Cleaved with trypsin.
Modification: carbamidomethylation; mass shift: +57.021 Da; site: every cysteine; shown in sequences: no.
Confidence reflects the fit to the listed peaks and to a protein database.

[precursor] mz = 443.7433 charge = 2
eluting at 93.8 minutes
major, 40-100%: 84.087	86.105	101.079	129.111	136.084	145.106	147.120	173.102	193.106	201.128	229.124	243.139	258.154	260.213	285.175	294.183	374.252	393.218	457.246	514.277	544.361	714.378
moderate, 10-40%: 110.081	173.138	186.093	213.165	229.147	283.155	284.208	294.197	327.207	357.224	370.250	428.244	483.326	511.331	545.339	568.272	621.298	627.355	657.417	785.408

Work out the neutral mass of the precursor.
Mass (neutral) 885.472 Da, computed as (m/z − 1.00728) × 2.

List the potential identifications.
TASLGYFK [firm]

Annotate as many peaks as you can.
294.183,y2
393.218,y7^2+
457.246,y3
627.355,y5
714.378,y6
785.408,y7

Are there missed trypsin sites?
None were missed.

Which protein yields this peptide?
Penicillin binding protein (pbp1, A9ZLW4, Helicobacter pylori), residues 178 to 185 (other genes whose proteins hold it: 42).

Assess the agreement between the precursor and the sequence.
Compared with the calculated m/z (443.7371), the error amounts to +14.0 ppm.